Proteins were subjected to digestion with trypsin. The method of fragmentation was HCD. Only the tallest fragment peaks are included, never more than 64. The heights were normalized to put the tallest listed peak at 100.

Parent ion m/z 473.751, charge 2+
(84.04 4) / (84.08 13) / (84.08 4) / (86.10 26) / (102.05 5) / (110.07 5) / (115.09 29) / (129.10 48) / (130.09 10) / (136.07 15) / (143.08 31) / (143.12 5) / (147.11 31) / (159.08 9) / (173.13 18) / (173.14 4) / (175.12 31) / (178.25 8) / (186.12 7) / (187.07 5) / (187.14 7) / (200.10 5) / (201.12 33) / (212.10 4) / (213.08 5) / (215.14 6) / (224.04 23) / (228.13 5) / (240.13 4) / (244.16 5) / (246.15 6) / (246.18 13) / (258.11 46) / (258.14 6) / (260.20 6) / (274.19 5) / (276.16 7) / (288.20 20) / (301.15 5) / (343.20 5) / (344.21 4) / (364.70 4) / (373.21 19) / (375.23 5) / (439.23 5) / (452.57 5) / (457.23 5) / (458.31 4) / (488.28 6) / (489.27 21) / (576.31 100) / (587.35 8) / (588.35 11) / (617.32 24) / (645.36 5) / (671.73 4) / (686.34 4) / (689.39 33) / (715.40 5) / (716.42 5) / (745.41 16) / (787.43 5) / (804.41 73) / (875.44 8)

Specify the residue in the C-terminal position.
Arginine, i.e. R.

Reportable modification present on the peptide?
No modifications to list.

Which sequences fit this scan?
1. AADISNVTR 99%

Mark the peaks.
[(86.10, "L/I immonium"), (115.09, "a2"), (143.08, "b2"), (159.08, "internal AD-28"), (173.13, "internal IS-28"), (175.12, "y1"), (187.07, "internal AD"), (201.12, "internal IS"), (258.11, "b3"), (375.23, "y3"), (489.27, "y4"), (576.31, "y5"), (689.39, "y6"), (804.41, "y7"), (875.44, "y8")]

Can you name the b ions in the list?
b2 and b3.

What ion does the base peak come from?
The identity of the m/z 576.31 peak is y5: the last 5 residues (SNVTR), charge 1+.

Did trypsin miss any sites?
No missed sites.

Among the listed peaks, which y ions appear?
y1, y3, y4, y5, y6, y7 and y8.